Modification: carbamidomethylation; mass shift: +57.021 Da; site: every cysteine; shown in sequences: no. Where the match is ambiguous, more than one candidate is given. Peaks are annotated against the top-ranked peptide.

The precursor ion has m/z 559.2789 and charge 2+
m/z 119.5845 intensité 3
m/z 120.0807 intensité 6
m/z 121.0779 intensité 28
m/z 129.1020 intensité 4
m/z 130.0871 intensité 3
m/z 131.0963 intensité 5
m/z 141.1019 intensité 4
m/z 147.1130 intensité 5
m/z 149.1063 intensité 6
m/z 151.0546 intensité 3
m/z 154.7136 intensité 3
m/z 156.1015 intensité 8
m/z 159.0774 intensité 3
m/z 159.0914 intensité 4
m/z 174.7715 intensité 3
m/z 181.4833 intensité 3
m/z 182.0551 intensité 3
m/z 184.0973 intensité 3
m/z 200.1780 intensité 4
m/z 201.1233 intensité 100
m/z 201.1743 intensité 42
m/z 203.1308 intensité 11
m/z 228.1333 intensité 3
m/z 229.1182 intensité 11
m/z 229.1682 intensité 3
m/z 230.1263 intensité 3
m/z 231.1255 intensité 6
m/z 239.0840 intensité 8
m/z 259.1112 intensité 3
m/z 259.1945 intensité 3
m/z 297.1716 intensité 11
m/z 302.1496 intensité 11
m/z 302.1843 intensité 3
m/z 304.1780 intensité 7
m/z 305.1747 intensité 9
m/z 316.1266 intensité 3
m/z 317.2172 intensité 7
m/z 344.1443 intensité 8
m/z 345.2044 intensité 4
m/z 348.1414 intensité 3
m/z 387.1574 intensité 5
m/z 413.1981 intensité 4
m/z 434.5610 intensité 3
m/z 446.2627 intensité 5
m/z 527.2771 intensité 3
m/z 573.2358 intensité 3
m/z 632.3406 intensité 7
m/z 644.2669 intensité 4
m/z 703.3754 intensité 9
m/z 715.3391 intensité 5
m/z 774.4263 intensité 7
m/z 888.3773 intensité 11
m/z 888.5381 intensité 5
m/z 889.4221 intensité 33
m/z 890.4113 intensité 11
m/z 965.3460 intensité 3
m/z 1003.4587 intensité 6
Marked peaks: 147.11 [y(1)], 317.22 [y(3)], 446.26 [y(4)], 632.34 [y(5)], 703.38 [y(6)], 774.43 [y(7)], 229.12 [b(2)], 344.14 [b(3)], 129.10 [y(1)-H2O], 130.09 [y(1)-NH3], 201.12 [a(2)], 159.09 [immonium W]
Assignment: DIDAAWEAVK
Confidence: confident
PTMs: none | Chemical formula: C50H76N12O17 | Calculated mass: 1116.5451 Da | Error: -1.7 ppm | Share of listed intensity explained: 35% | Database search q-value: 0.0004 | Observed mass: 1116.543 Da | Order not shown by the fragments: D1-I2, A8-V9

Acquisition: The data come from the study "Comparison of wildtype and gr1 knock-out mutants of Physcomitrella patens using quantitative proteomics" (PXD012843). In terms of species, the sample is from Physcomitrium patens. The sample: material: protonema; treatment: high light; time: 1 h; mixed genotypes: wild type background (plastid roGFP2 sensor line) and gr1 knockout. Proteins were subjected to digestion with trypsin. Instrument = Q Exactive; fragmentation = HCD.